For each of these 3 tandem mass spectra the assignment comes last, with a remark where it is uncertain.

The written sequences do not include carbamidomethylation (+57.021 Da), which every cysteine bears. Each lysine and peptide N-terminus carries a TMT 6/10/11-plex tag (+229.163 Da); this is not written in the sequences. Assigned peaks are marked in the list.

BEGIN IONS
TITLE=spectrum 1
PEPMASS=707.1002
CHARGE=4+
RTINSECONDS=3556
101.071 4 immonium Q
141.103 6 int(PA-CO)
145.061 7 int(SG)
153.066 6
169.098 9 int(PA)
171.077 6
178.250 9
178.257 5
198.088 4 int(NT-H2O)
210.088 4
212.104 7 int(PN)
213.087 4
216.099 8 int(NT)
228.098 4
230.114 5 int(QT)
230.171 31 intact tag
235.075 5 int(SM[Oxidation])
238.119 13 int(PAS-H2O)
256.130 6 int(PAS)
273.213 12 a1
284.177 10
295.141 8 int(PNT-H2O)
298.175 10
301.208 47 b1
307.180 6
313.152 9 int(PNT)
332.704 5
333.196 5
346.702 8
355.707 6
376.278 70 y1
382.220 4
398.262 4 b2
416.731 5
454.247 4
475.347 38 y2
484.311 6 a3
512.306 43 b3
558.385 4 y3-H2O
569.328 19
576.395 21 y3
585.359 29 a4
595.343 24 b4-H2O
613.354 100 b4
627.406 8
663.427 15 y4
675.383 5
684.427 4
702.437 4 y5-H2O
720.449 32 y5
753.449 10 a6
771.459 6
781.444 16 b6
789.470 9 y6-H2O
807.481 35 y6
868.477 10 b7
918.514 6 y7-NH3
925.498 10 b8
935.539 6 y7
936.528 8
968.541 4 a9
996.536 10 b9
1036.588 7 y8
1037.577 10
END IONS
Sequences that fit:
1. APNTPASGAN[Deamidated]GDGSM[Oxidation]SQTQSGSTVK: 80%
2. APNTPASGANGDGSM[Oxidation]SQ[Deamidated]TQSGSTVK: 10%
3. APNTPASGANGDGSM[Oxidation]SQTQ[Deamidated]SGSTVK: 5%
Too few site-determining ions to place the modification firmly.

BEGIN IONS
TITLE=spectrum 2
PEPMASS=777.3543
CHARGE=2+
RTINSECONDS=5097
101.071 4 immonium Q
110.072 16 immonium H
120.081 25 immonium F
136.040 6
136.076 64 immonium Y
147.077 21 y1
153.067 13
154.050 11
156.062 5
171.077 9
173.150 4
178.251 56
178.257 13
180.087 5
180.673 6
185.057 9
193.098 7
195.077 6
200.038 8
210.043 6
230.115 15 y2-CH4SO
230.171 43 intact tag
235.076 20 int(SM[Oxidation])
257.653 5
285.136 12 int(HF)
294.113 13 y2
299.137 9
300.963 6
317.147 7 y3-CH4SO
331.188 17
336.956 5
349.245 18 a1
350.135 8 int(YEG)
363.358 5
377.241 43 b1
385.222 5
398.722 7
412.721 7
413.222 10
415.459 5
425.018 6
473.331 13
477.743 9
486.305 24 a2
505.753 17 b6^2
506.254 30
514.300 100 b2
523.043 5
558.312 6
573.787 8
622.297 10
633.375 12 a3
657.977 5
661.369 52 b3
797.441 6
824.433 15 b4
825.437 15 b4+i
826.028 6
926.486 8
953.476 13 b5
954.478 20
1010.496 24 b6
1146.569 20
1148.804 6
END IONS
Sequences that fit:
1. FHFYEGYSM[Oxidation]Q: 99%
Modifications: oxidation on M9
Molecular formula: C70[13C]4H97N14[15N]O20S
Calculated mass: 1552.6860 Da
Error: +5.2 ppm

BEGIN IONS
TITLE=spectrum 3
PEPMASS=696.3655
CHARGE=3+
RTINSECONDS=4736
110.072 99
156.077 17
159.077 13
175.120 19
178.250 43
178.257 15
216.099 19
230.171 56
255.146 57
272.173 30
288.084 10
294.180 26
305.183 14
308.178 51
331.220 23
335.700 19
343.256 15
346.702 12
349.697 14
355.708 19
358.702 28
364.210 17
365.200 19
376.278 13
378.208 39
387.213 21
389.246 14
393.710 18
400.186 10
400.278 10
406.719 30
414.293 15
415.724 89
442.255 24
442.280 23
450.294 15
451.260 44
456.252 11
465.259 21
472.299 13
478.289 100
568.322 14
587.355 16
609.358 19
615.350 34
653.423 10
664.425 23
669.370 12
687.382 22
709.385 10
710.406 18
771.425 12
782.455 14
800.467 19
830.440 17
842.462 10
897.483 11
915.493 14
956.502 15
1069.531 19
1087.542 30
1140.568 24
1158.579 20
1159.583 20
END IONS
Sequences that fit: unidentified

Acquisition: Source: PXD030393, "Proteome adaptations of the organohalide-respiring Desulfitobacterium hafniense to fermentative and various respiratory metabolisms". Species sampled: Desulfitobacterium hafniense DCB-2. Protein cleavage by trypsin. Fragment spectra were generated by HCD and measured on Orbitrap Fusion Lumos.